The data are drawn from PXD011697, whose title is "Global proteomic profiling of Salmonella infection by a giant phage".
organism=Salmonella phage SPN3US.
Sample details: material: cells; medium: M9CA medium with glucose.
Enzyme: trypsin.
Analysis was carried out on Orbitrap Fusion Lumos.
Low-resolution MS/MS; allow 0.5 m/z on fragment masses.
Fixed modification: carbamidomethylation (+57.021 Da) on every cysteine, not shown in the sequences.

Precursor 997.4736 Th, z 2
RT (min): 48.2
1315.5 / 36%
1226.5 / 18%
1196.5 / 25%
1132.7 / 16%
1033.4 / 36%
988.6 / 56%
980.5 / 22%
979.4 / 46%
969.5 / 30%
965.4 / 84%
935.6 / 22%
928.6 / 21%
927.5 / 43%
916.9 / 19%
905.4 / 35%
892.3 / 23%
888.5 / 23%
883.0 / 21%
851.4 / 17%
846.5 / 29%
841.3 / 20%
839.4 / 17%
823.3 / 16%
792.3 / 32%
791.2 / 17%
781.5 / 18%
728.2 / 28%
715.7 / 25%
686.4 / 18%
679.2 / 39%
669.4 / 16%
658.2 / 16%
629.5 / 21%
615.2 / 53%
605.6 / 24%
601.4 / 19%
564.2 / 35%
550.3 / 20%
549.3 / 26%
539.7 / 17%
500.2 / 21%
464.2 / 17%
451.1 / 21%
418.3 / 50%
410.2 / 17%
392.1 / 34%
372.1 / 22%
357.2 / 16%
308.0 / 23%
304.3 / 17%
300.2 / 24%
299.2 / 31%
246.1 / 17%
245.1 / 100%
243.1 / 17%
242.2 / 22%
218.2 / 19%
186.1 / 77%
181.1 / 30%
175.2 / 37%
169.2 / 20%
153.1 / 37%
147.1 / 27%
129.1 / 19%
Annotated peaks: 175.2 [y1], 304.3 [y2], 451.1 [y3], 550.3 [y4], 792.3 [y6], 905.4 [y7], 1033.4 [y8], 1196.5 [y9], 186.1 [b2], 299.2 [b3], 888.5 [y7-NH3], 169.2 [b2-NH3], 410.2 [b4-NH3], 781.5 [b7-NH3], 988.6 [precursor-H2O++]
Top hit: GQIQENQYQLNQVM(ox)ER
Est. probability: 0.99
Modified residues: oxidation on M14
Chemical formula: C82H132N26O30S
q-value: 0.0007
Order not shown by the fragments: G1-Q2, Q4-Q7, N11-Q12